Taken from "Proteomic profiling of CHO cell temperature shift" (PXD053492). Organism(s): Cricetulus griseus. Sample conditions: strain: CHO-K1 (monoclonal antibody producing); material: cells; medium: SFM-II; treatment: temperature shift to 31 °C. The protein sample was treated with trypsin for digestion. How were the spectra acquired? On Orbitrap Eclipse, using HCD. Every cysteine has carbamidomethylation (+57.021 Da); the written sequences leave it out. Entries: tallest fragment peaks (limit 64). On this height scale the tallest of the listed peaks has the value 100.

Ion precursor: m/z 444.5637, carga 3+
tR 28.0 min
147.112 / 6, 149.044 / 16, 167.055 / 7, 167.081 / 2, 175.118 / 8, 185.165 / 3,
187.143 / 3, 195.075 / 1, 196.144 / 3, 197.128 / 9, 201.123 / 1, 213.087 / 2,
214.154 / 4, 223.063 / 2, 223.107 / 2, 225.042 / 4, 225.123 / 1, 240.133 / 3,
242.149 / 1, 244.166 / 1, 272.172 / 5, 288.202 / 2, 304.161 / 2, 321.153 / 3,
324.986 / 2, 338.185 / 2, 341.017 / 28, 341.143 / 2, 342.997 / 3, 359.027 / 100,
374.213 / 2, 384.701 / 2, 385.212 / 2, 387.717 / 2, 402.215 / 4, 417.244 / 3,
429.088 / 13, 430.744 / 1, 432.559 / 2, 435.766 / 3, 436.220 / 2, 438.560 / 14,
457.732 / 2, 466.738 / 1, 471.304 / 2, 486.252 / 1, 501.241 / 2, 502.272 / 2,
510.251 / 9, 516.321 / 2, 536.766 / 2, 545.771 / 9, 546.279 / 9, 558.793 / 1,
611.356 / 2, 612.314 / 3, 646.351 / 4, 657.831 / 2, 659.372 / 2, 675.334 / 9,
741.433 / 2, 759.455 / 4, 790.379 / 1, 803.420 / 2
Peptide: QIASEKEEIER
Confidence: very strong, 99%
Mods: none; Calculated mass: 1330.6729 Da; Precursor error: -2.7 ppm; Cleavages seen: 8 of 10; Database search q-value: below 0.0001; Neutral mass: 1330.669 Da; Order not shown by the fragments: Q1-I2
Identified fragments: 175.118 [y1] | 304.161 [y2] | 417.244 [y3] | 675.334 [y5] | 803.420 [y6] | 402.215 [y6++] | 466.738 [y7++] | 510.251 [y8++] | 545.771 [y9++] | 242.149 [b2] | 457.732 [y7-H2O++] | 501.241 [y8-H2O++] | 536.766 [y9-H2O++] | 225.123 [b2-NH3] | 384.701 [b7-H2O++] | 214.154 [a2] | 438.560 [parent-H2O+++]